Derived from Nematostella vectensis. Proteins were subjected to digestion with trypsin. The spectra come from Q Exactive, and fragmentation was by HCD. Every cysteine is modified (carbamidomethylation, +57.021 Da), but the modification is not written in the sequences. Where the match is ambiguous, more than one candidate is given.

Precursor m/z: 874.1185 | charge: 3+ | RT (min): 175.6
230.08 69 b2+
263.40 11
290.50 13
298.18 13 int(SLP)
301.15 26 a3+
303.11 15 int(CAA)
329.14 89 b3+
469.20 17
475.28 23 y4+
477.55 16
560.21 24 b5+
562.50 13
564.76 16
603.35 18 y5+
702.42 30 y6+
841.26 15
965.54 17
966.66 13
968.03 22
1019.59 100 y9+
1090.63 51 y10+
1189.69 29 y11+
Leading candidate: [+43.0058]-EGVCAASLPTTMGIVAGFLVQNTLK
Est. probability: 0.40
Other contenders: -
Neutral mass: 2619.334 Da